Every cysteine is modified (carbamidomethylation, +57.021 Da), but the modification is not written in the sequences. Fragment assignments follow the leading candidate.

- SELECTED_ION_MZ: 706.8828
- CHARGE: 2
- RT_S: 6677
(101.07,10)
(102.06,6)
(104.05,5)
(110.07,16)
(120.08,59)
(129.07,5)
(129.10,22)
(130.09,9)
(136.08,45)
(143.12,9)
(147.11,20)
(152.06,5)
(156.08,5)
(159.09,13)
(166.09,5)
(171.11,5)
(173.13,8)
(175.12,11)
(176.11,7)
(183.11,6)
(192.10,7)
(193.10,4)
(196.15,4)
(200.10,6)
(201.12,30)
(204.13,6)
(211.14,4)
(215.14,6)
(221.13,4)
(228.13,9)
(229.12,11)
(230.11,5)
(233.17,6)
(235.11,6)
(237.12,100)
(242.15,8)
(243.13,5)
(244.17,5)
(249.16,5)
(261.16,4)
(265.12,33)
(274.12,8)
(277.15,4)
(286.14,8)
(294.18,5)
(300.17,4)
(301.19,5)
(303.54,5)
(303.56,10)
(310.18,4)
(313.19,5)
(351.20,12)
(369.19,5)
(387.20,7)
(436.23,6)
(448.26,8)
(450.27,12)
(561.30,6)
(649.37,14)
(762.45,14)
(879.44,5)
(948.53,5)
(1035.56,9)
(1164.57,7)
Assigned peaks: y1 +K at 147.11, y2 +F at 294.18, y3 +G at 351.20, y4 +V at 450.27, y6 +AQ at 649.37, y7 +L at 762.45, y8 +W at 948.53, y9 +S at 1035.56, b2 +TY at 265.12, y1-H2O at 129.10, y1-NH3 at 130.09, y2-NH3 at 277.15, y5-NH3 at 561.30, a2 at 237.12, int LS-CO at 173.13, int LS-H2O at 183.11, int AQ at 200.10, int LS at 201.12, int QV at 228.13, int SW at 274.12, int WL at 300.17, int LAQ at 313.19, int LSW-H2O at 369.19, int LSW at 387.20, immonium Q at 101.07, immonium F at 120.08, immonium Y at 136.08, immonium W at 159.09
Proposed peptides:
#1 TYLSWLAQVGFK (99%)
Molecular formula: C69H101N15O17; Error: +0.7 ppm; Cleavages seen: 9 of 11

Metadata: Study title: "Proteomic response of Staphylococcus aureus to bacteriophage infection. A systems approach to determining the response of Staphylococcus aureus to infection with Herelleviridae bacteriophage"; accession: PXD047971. The sample originates from Staphylococcus aureus. Conditions of this sample: strain: SA191REV (sequence type 239); material: cells; medium: LB. Digestion was done with trypsin. The measurements were made on Q Exactive HF.